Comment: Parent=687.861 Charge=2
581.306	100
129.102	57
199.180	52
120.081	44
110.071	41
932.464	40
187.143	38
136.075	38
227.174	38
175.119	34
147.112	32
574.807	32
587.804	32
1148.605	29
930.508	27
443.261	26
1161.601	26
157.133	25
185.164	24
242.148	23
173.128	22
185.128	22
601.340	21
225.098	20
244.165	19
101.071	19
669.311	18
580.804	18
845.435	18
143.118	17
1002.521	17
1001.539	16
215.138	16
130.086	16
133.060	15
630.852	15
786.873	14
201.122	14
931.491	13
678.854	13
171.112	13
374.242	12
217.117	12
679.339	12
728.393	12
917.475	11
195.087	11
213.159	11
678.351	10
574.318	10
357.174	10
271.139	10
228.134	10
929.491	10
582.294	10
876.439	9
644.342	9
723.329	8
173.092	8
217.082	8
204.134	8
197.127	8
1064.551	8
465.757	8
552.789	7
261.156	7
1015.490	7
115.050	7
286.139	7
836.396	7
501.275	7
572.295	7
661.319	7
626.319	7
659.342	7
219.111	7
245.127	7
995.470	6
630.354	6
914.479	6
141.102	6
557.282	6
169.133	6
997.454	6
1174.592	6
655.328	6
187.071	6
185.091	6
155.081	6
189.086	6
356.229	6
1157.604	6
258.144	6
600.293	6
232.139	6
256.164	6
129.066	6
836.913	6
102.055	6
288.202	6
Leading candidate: SLK(gg)SAEEEVLR
Confidence in the match: 99%
Elemental formula: C57H99N17O22
Monoisotopic mass: 1373.7151 Da
Matched intensity: 16%
Bond coverage: 6 of 10
Measured neutral mass: 1373.707 Da
Residues whose order the peaks leave open: A5-V9
Explained peaks: 175.119 is y1, 288.202 is y2, 845.435 is y7, 932.464 is y8, 1174.592 is y9, 587.804 is y9^2+, 644.342 is y10^2+, 201.122 is b2, 443.261 is b3, 357.174 is b6-17^2+, 173.128 is a2, 678.854 is prec-18^2+, 679.339 is prec-17^2+, 102.055 is immonium E

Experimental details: The sample derives from Arabidopsis thaliana. Conditions of this sample: material: seedling; treatment: dexamethasone (DEX); dose: 10 uM; time: 6 h; medium: Murashige and Skoog medium; extract: ubiquitin remnant (K-ε-GG) peptide immunoprecipitation. Digestion enzyme: trypsin. The spectra come from Q Exactive Plus, and fragmentation was by HCD.